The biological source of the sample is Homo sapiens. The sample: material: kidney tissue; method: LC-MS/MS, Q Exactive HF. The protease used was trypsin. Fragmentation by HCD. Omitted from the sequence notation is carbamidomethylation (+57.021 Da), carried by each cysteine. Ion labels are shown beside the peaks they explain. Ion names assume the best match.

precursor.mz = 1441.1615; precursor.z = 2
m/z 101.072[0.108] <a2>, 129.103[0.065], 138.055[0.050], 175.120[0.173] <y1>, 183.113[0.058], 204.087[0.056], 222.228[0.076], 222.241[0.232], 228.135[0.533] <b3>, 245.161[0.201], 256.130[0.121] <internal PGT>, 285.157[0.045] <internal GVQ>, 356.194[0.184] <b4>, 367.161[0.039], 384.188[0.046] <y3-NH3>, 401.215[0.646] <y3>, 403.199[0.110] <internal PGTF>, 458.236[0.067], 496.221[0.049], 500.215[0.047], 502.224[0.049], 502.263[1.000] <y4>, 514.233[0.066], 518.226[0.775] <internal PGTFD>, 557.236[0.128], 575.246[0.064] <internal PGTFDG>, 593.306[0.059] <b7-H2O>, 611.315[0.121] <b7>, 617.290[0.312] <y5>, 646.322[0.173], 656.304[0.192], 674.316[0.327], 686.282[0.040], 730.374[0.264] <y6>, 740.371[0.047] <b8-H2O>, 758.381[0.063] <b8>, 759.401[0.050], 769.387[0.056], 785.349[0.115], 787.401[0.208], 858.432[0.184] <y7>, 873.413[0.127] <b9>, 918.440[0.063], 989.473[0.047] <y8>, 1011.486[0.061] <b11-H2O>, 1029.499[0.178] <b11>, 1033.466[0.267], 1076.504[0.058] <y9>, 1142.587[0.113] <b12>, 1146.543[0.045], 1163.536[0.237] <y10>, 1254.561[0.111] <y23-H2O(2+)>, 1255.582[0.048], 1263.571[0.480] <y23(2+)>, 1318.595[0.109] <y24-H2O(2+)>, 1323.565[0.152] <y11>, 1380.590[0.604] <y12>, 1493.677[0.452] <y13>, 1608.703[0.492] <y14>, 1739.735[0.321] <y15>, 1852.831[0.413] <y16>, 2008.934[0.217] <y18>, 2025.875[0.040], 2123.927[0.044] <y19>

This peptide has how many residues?
It contains 27 residues.

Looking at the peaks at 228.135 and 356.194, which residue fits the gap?
For a gap of 128.059, the match is glutamine (Q), with residue mass 128.059.

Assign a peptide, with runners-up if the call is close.
AGVQPGTFDGVLMDLGCSSMQLDTPER, high

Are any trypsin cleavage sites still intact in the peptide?
None were missed.

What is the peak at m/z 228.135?
At m/z 228.135 the ion is b3, which denotes the first 3 residues (AGV), charge 1+.